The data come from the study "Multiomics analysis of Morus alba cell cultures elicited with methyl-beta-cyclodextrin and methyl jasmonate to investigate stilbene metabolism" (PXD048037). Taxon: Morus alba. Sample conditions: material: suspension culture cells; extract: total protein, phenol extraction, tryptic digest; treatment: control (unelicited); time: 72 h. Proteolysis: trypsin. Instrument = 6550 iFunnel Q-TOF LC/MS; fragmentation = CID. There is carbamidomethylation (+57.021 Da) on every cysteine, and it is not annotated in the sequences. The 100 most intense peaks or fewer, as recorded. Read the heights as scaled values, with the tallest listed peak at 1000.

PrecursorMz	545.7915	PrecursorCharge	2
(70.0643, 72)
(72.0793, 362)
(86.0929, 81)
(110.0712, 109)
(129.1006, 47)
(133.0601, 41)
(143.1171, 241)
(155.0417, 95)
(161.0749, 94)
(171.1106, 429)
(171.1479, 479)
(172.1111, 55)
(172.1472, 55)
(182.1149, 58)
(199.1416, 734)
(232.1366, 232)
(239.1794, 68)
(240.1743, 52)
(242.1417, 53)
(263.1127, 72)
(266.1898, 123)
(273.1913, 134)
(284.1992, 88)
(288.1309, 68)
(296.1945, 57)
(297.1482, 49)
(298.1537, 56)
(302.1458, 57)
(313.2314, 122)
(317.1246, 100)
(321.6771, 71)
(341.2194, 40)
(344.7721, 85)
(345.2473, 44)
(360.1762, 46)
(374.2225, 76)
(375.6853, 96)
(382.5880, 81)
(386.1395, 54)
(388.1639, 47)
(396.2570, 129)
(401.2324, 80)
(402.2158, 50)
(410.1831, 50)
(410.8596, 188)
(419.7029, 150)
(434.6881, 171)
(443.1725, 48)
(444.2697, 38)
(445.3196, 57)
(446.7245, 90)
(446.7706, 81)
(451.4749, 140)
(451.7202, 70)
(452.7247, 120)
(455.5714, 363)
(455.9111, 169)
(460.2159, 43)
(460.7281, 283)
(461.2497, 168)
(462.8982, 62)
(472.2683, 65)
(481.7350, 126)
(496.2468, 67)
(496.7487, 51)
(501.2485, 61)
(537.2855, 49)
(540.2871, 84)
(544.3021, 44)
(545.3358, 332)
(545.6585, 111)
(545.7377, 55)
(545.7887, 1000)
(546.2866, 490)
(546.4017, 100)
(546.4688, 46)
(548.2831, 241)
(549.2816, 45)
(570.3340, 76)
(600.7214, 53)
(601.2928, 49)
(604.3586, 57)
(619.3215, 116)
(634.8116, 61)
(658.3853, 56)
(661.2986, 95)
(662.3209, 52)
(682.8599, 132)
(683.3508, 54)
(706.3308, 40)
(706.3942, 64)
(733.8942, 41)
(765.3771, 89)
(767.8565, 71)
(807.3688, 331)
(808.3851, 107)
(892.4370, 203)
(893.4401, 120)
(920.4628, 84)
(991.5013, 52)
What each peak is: 72.08 is Imm-V, 143.12 is a2, 171.11 is b2, 232.14 is y2, 266.19 is b3-H2O, 284.20 is b3, 341.22 is b4, 375.69 is y8++, 451.72 is y10-H2O++, 460.73 is y10++, 461.25 is y5, 472.27 is b5, 496.25 is y11++, 496.75 is y11++ isotope, 537.29 is parent-NH3++, 545.79 is parent++, 546.29 is parent++ isotope, 548.28 is y6, 549.28 is y6 isotope, 619.32 is y7, 807.37 is y9, 920.46 is y10, 991.50 is y11
Interpretation: VALGMASTGAGR - 99%
Modifications: none
Molecular formula: C44H79N15O15S
Bonds covered: 8 of 11
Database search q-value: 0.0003
From protein: SNW domain-containing protein 1 (L484_010898, W9QZ49)
Neutral mass: 1089.568 Da